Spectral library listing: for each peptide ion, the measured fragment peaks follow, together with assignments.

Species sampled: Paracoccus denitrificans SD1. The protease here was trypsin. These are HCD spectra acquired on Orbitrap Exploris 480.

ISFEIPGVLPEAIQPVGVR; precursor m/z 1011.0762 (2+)
155.081 3 internal PG
159.080 2
159.095 5
159.206 4
175.119 3 y1
201.123 3 b2
207.112 3 internal SF-CO
215.140 2 internal EI-CO
230.113 2
235.107 6 internal SF
243.134 3 internal EI
254.150 13 internal PGV
277.118 11 internal FE
330.181 9 b3-H2O
339.239 6
346.140 2 internal SFE-H2O
348.191 2 b3
358.161 2
364.150 20 internal SFE
367.234 10 internal IPGV
373.187 2
390.202 4 internal FEI
411.191 2
425.242 2
449.240 9 a4
459.223 6 b4-H2O
477.234 41 b4
480.316 2
488.213 3
527.331 6 y5
533.309 2 y10 2+
545.299 4
559.250 2
562.324 6 a5
572.308 2 b5-H2O
589.849 2 y11 2+
590.318 5 b5
655.390 4 y6
672.334 2
716.419 12 y14 2+
730.377 3
757.440 3
768.476 2 y7
839.510 4 y8
843.463 5 b8
857.418 2
894.507 3
905.511 2
956.549 2 b9
968.536 2
1023.533 2
1024.528 2
1065.605 43 y10
1123.570 2
1136.625 2
1178.690 20 y11
1236.654 2
1237.661 2
1277.769 2 y12
1322.701 3
1334.782 5 y13
1414.804 2 y14-NH3
1431.832 100 y14
1544.920 3 y15
Confidence in the match: 99%

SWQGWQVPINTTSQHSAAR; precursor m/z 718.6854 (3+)
159.092 15 imm. W
175.119 13 y1
183.149 15 internal PI-CO
185.128 10
186.087 9 internal QG
187.087 19
200.139 12 internal QV-CO
211.144 6 internal PI
228.134 7 internal QV
244.108 14 internal GW
246.124 48 a2
274.118 42 b2
298.119 6
315.144 19 internal WQ
325.187 10 internal QVP
355.139 8
372.166 46 internal WQG
402.177 10 b3
404.226 9 y4
459.199 12 b4
471.234 7 internal GWQV
483.198 15
500.224 6 internal QGWQ
532.755 5
533.260 11
536.759 17 y10 2+
541.285 13 y5
576.773 5
582.269 8
591.325 22
593.308 6
599.290 7
621.647 12
632.823 9 y12-H2O 2+
633.318 15 y12-NH3 2+
641.828 97 y12 2+
669.346 5 y6
674.357 9
691.362 29 y13 2+
731.889 6
746.384 7 y14-H2O 2+
746.881 12 y14-NH3 2+
756.375 16 y7
767.405 6
817.931 11
857.421 16 y8
876.942 6 y16 2+
891.468 10
932.464 5 y17-NH3 2+
941.991 5
948.489 5
949.493 5
958.471 14 y9
970.502 7
1007.490 7
1064.510 10
1065.511 17 b9-NH3
1072.513 26 y10
1152.543 12
1185.594 6 y11
1191.617 5
1265.619 5 y12-NH3
1282.650 100 y12
1381.723 8 y13
Confidence in the match: 99%

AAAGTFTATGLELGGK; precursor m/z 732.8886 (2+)
110.072 12
115.087 26 a2
120.081 33 imm. F
129.102 19 y1-H2O
138.055 14
143.082 67 b2
147.113 14 y1
155.081 8
159.077 8 internal GT
159.092 9
169.097 20
171.113 10 internal GL
175.119 14
200.104 11 internal AAG
201.123 10
204.134 9 y2
212.102 12 internal AGT-H2O
214.119 16 b3
219.079 15
221.128 10 internal TF-CO
226.119 9
230.113 14 internal AGT
242.150 21
249.123 10 internal TF
261.156 38 y3
271.140 13 b4
283.139 15
301.151 11 internal AAGT
325.152 14
327.167 11
331.177 8
343.161 14
354.177 26 b5-H2O
372.189 10 b5
374.240 34 y4
430.208 10
442.224 9
460.219 11
501.246 13 b6-H2O
503.284 23 y5
547.286 15
588.817 10 y12-H2O 2+
614.253 8
617.327 15 y13-H2O 2+
652.304 11
652.841 13 y14-H2O 2+
673.391 35 y7
676.362 13
723.875 11
727.333 11
774.435 71 y8
826.405 13
838.381 12
845.474 70 y9
925.413 37
946.520 100 y10
961.507 14
962.512 18
1024.483 28
1075.587 13 y11-H2O
1093.583 93 y11
1194.644 18 y12
1251.656 27 y13
1322.676 9
Confidence in the match: 99%

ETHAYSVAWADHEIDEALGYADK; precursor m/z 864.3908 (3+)
203.118 31
209.104 25 internal HA
231.097 23 b2
233.164 16
251.121 35
261.159 26
262.139 49 y2
279.116 19
324.129 22 internal ADH
333.177 58 y3
350.144 71 b3-H2O
368.156 74 b3
421.182 35 b4-H2O
439.191 51 b4
496.239 19 y4
509.206 15
553.262 50 y5
602.255 27 b5
613.840 21
666.344 18 y6
680.820 48 y12 2+
737.379 22 y7
738.353 15
738.839 16
740.314 18 b13-H2O 2+
749.328 24 b13 2+
770.346 14 b7-H2O
787.699 66 y21 3+
799.395 41
821.712 21
841.385 18 b8-H2O
852.389 14
858.387 86 p-H2O 3+
866.421 27 y8
866.894 24 y15 2+
867.412 29
902.414 23 y16 2+
907.424 15
907.940 14
928.401 18
935.951 100
954.416 16 b17-H2O 2+
963.420 21 b17 2+
981.452 36 y9
985.481 99
995.465 41 y18 2+
1042.027 38
1042.526 53
1048.470 20 b19 2+
1076.995 57 y19 2+
1077.496 90 y10-NH3
1094.536 56 y10
1106.543 23
1112.515 64 y20 2+
1133.492 20
1157.070 51
1223.580 47 y11
1226.669 59
1231.542 13 b11
1360.643 20 y12
1398.742 14
1475.680 23 y13
1546.711 16 y14
1547.705 18 y14 isotope
Confidence in the match: 99%

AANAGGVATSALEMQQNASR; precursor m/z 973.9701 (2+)
143.081 3 b2
148.405 3
156.299 5
175.119 4 y1
186.087 7 internal AN
257.124 25 b3
257.160 3
262.151 7 y2
283.140 3
285.155 3 internal AGGV
297.119 5
300.130 5 internal NAGG
300.166 7 a4
311.171 3
314.146 3 internal QNA
328.162 12 b4
333.188 5 y3
340.161 3
354.140 9
356.192 5
368.153 4 b5-NH3
382.213 4
385.182 3 b5
397.182 5
399.196 4
425.172 14
427.230 3
439.230 4
442.201 8 b6
447.231 9 y4
453.207 12
470.234 5
479.224 4
496.256 12
513.281 9 a7
523.264 3 b7-H2O
524.246 33 b7-NH3
541.273 11 b7
567.288 4
575.289 13 y5
595.284 10 b8-NH3
612.311 7 b8
695.347 3 b9-H2O
696.334 4 b9-NH3
703.348 14 y6
713.355 4 b9
782.374 3 b10-H2O
834.388 25 y7
853.419 4 b11-H2O
963.430 31 y8
965.461 3 p-NH3 2+
1076.514 29 y9
1147.551 28 y10
1234.584 51 y11
1317.625 3 y12-H2O
1318.609 3 y12-NH3
1335.632 63 y12
1388.656 6 y13-H2O
1406.668 100 y13
1505.736 12 y14
1562.757 18 y15
1619.780 30 y16
1690.822 4 y17
1691.798 4
Confidence in the match: 99%

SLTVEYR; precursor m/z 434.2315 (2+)
70.066 10
72.082 3 imm. V
74.061 5 imm. T
74.149 2
84.045 3 imm. E-H2O
86.097 30 imm. L/I
87.056 3
104.053 1
110.072 6
120.081 12
127.087 2
128.107 2
129.102 2
136.076 3 imm. Y
155.081 1
155.118 2
158.092 2 y1-NH3
173.128 100 a2
175.119 9 y1
177.102 2
183.113 2 b2-H2O
201.123 28 b2
205.097 2
215.139 2 internal LT
223.156 2
233.128 2
283.650 2 y4 2+
284.161 3 b3-H2O
302.170 3 b3
321.156 2 y2-NH3
325.169 2 y5-H2O 2+
330.165 1 internal TVE
331.684 7
338.182 16 y2
355.233 2
378.202 1
381.710 3 y6-H2O 2+
402.246 4
425.227 5 p-H2O 2+
467.225 19 y3
565.309 5
566.294 15 y4
616.382 2
623.316 2
649.328 1 y5-H2O
662.364 3
667.341 48 y5
677.324 4
719.385 3
729.466 2
Confidence in the match: 99%